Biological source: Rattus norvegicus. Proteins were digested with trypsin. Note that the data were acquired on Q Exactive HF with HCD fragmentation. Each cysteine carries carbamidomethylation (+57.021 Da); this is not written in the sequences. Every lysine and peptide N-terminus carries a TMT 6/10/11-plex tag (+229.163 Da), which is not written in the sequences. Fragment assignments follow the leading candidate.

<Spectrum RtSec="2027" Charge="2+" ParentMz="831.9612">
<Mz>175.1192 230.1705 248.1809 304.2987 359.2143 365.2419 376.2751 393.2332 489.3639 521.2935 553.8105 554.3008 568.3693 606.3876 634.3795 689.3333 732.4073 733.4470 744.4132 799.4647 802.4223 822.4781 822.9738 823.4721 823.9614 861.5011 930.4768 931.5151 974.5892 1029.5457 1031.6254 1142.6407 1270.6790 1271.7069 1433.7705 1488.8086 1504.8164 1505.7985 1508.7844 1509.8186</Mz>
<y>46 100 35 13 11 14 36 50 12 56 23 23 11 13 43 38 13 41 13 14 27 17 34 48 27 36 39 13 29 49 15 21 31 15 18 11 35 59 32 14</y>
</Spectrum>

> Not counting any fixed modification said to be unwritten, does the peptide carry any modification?
Negative.

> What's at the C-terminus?
R, arginine.

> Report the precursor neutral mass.
Mass (neutral) 1661.908 Da, computed as (m/z − 1.00728) × 2.

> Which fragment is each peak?
intact tag (230.1705), b2 (521.2935), b1 (393.2332), y10 (1029.5457), y1 (175.1192), b3 (634.3795), b4 (733.4470), y9 (930.4768), y7 (689.3333), b5 (861.5011), y12 (1270.6790), b6 (974.5892), y8 (802.4223), y11 (1142.6407), b10-H2O (1271.7069), b7 (1031.6254), a1 (365.2419), a3 (606.3876), b12 (1488.8086)

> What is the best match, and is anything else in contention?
{"YQIVQIGGSNAQR": "99%"}

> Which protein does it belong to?
Tetratricopeptide repeat protein 38 (Ttc38, D4ACL2), residues 446 to 458; number of other genes with the same peptide: 1.